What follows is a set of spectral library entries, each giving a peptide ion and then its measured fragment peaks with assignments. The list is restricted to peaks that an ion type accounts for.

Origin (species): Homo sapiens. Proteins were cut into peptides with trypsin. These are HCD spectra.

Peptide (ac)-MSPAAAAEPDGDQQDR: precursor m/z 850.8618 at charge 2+
m/z 141.102 (18) = int PA-CO,
m/z 169.096 (94) = int PA,
m/z 174.058 (21) = b1,
m/z 175.119 (27) = y1,
m/z 240.134 (172) = int PAA,
m/z 256.129 (96) = int SPA,
m/z 311.170 (139) = int PAAA,
m/z 327.165 (64) = int SPAA,
m/z 340.132 (65) = b3-H2O,
m/z 358.141 (69) = b3,
m/z 382.206 (77) = int PAAAA,
m/z 411.170 (28) = b4-H2O,
m/z 429.178 (203) = b4,
m/z 465.697 (19) = y8++,
m/z 500.217 (221) = b5,
m/z 511.248 (109) = int PAAAAE,
m/z 546.265 (125) = y4,
m/z 571.253 (160) = b6,
m/z 642.289 (30) = b7,
m/z 718.310 (204) = y6,
m/z 720.818 (124) = y14++,
m/z 930.389 (999) = y8,
m/z 1041.425 (66) = y9-H2O,
m/z 1059.434 (231) = y9,
m/z 1130.469 (372) = y10,
m/z 1201.513 (225) = y11,
m/z 1272.539 (75) = y12
Assignment confidence: very strong

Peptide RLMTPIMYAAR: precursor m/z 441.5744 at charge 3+
m/z 136.075 (131) = immonium Y,
m/z 158.093 (31) = y1-NH3,
m/z 175.119 (184) = y1,
m/z 229.129 (84) = y2-NH3,
m/z 240.632 (24) = y4++,
m/z 242.639 (38) = b4-H2O++,
m/z 246.156 (32) = y2,
m/z 270.190 (33) = b2,
m/z 300.169 (73) = b5++,
m/z 317.193 (205) = y3,
m/z 366.147 (40) = int MYA,
m/z 401.232 (90) = b3,
m/z 474.285 (117) = a4,
m/z 480.256 (711) = y4,
m/z 484.269 (374) = b4-H2O,
m/z 502.281 (879) = b4,
m/z 611.297 (999) = y5,
m/z 684.423 (346) = a6,
m/z 712.418 (436) = b6,
m/z 724.383 (175) = y6,
m/z 821.437 (30) = y7,
m/z 843.453 (85) = b7
Assignment confidence: very strong